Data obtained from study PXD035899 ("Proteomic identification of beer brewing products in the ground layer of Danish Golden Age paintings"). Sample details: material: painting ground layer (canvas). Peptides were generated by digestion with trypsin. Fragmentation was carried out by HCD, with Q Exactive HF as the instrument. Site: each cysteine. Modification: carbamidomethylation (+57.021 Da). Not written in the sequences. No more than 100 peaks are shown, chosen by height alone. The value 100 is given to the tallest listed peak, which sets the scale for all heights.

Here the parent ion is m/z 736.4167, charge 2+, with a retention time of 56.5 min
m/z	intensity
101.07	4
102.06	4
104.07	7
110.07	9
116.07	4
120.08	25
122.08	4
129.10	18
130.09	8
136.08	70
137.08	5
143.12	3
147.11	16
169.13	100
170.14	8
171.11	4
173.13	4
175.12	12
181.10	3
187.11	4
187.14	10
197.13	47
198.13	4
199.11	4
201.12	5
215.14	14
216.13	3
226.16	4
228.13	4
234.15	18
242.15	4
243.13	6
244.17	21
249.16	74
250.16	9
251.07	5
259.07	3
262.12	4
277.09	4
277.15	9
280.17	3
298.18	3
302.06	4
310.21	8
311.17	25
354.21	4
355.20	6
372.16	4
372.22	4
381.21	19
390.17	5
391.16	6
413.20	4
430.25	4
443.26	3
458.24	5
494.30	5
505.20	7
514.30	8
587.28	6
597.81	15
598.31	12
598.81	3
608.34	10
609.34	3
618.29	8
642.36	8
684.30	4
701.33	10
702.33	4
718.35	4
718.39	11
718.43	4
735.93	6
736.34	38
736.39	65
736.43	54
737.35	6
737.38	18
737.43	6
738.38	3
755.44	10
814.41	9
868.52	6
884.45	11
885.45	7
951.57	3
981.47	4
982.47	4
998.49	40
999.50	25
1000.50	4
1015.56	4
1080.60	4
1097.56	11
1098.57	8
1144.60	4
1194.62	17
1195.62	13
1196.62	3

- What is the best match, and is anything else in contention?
  LTIEM[+15.9949]ILQAAQPK
Estimated confidence: near certain, 99%

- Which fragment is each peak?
  y1: 147.11
y2: 244.17
y3: 372.22
y4: 443.26
y5: 514.30
y6: 642.36
y7: 755.44
y8: 868.52
y9: 1015.56
y10: 1144.60
b2: 215.14
y1-H2O: 129.10
y1-NH3: 130.09
y2-H2O: 226.16
y3-H2O: 354.21
y3-NH3: 355.20
y9-CH4SO: 951.57
y10-CH4SO: 1080.60
b2-H2O: 197.13
b3-H2O: 310.21
a2: 187.14
imm Q: 101.07
imm E: 102.06
b2-H2O+i: 198.13

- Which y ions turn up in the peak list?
  y1, y2, y3, y4, y5, y6, y7, y8, y9 and y10.

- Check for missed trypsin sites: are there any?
  Missed sites: 0.

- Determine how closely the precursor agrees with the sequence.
  Using the theoretical m/z of 736.4131, one obtains an error of +4.9 ppm.